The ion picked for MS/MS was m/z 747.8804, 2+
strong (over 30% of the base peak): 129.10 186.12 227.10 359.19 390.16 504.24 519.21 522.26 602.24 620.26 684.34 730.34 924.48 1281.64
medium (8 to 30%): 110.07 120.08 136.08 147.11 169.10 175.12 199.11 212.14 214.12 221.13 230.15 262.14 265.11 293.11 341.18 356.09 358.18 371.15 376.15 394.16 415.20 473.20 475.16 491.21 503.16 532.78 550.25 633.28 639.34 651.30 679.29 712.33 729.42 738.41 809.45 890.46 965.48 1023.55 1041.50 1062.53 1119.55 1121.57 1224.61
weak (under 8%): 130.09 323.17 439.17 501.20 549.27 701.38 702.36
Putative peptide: NVGSNVN(+0.98)AVYTISR
Assignment confidence: 0.99
Monoisotopic mass: 1493.7474 Da
Precursor mass error: -0.8 ppm
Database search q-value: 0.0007
Neutral mass: 1493.746 Da
Order taken from the database: N1-V2, S4-N5, Y10-S13
Peak identities: 175.12 (y1 +R); 639.34 (y5); 738.41 (y6 +V); 809.45 (y7 +A); 924.48 (y8 +N(+0.98)); 1023.55 (y9 +V); 1224.61 (y11 +SN); 1281.64 (y12 +G); 214.12 (b2 +NV); 186.12 (a2); 136.08 (immonium Y)

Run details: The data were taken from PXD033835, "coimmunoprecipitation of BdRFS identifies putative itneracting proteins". Sample organism: Brachypodium distachyon. Conditions of this sample: material: leaf; health: healthy; extract: co-immunoprecipitation eluate, in-gel trypsin digest. The proteins underwent trypsin digestion. For these measurements the instrument was Q Exactive HF. Note that fragments of known charge are reported as if singly charged.